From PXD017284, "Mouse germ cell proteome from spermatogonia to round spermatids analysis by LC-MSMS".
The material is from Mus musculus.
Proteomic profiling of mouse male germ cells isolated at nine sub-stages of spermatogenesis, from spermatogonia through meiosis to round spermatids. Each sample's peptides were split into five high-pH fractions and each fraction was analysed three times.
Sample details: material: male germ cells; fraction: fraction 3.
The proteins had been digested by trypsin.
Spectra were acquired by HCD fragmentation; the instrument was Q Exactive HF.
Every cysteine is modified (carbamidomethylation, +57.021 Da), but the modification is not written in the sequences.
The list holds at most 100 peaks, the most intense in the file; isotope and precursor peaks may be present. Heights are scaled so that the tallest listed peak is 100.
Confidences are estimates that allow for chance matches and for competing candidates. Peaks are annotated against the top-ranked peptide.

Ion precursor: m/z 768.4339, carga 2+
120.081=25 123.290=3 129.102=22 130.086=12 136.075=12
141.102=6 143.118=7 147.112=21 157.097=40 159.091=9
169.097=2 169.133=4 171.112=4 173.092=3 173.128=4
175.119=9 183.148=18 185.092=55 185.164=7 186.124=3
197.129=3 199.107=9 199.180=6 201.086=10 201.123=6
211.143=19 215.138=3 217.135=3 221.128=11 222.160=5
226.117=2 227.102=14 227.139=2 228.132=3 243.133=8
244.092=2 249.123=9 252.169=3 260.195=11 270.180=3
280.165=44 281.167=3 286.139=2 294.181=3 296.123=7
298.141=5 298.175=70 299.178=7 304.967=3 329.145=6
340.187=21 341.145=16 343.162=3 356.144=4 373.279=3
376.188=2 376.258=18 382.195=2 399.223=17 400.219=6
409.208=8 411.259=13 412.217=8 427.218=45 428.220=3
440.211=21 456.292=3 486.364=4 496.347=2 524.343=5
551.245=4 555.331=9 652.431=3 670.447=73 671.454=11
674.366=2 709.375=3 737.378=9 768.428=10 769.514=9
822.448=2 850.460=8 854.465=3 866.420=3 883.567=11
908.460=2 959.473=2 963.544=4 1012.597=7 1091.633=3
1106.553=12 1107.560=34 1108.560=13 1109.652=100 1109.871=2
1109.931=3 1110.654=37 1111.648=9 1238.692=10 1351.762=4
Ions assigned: 129.102 y1-H2O; 130.086 y1-NH3; 147.112 y1; 157.097 a2; 169.133 internal-VP-CO; 173.128 internal-SL-CO; 183.148 internal-PL-CO; 185.092 b2; 197.129 internal-VP; 199.107 internal-EP-CO; 201.123 internal-SL; 211.143 internal-PL; 215.138 internal-LE-CO; 227.102 internal-EP; 243.133 internal-LE; 244.092 internal-EN; 260.195 y2; 270.180 a3; 280.165 b3-H2O; 281.167 b3-H2O 13C; 298.175 b3; 299.178 b3 13C; 340.187 internal-PLE; 341.145 internal-PEN; 343.162 internal-ENV; 356.144 internal-EPE; 373.279 y3; 376.258 y7-H2O^2+; 399.223 a4; 409.208 b4-H2O; 411.259 internal-PSLL; 427.218 b4; 428.220 b4 13C; 440.211 internal-PENV; 486.364 y4; 524.343 internal-PSLLL; 555.331 y10^2+; 652.431 y6-H2O; 670.447 y6; 671.454 y6 13C; 866.420 b8; 883.567 y8; 1012.597 y9; 1091.633 y10-H2O; 1109.652 y10; 1110.654 y10 13C; 1111.648 y10 13C2; 1238.692 y11; 1351.762 y12
Proposed sequence: SPLEPENVPSLLLK
Reliability: high, 99%
Close rivals: none in contention
PTMs: none
Calculated mass: 1534.8607 Da
Error: -4.8 ppm
Bond coverage: 10 of 13
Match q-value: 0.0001
From protein: Terminal uridylyltransferase 4 (Tut4, B2RX14)
Position in protein: 176-189
Organism: Mus musculus
Precursor neutral mass: 1534.853 Da